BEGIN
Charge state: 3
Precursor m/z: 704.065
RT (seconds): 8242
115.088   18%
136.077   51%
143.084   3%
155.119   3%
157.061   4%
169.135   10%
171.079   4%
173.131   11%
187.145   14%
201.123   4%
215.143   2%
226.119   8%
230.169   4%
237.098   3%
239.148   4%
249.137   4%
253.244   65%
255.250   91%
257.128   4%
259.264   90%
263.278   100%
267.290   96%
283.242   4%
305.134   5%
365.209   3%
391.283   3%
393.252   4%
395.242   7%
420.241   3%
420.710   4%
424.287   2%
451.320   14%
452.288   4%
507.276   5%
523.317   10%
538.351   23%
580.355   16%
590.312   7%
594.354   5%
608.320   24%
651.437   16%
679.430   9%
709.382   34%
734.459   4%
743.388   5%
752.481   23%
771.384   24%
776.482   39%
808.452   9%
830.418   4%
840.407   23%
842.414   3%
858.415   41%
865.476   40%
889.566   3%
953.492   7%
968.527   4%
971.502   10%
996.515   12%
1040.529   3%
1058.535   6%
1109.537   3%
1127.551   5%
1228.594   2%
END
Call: [+304.2071]-FAADVGMPQIPVEK[+304.2071] - 0.99
Mods: a TMTpro tag on the N-terminus and a TMTpro tag on K14 | Intensity explained: 18% | Precursor neutral mass: 2109.173 Da
Interpreted peaks:
m/z 424.287: a1
m/z 451.320: y1
m/z 452.288: b1
m/z 523.317: b2
m/z 580.355: y2
m/z 594.354: b3
m/z 679.430: y3
m/z 709.382: b4
m/z 776.482: y4
m/z 808.452: b5
m/z 865.476: b6
m/z 889.566: y5
m/z 996.515: b7

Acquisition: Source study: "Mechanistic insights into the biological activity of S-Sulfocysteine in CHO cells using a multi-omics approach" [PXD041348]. Sample organism: Cricetulus griseus. The sample: run type: fraction series; strain: CHO-K1 GS; material: cells; extract: tryptic peptides, high pH reversed-phase fraction; fraction: fraction 3. Cleaved with trypsin. Spectra were acquired on timsTOF Pro.